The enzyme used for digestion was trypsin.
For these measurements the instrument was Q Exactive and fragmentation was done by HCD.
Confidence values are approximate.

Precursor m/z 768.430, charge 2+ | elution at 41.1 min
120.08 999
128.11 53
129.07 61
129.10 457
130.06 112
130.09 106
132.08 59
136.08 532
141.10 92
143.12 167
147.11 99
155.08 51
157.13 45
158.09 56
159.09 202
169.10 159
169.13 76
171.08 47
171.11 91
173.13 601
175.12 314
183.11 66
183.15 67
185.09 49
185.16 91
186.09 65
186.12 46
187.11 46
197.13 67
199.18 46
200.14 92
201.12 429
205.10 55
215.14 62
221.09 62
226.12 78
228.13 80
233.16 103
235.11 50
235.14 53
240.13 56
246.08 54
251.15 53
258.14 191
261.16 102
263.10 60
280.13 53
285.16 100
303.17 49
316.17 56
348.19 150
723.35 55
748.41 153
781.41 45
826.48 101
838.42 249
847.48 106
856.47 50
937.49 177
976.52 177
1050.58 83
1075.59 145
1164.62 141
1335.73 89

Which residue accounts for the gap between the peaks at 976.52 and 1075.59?
The spacing comes out at 99.07. That corresponds to valine (V), residue mass 99.07.

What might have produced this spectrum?
  TVFLVEVGQAGIFR: 99%

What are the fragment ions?
imm(F) at 120.08, y1-NH3 at 158.09, a2 at 173.13, y1 at 175.12, b2-H2O at 183.11, b2 at 201.12, internal VGQ at 285.16, b3 at 348.19, y7 at 748.41, y8 at 847.48, y9 at 976.52, y10 at 1075.59, y12 at 1335.73

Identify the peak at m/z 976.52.
m/z 976.52: y9, the last 9 residues (EVGQAGIFR), charge 1+.

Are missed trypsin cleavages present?
The peptide contains none.

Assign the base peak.
m/z 120.08 is identified as imm(F), representing the immonium ion of phenylalanine.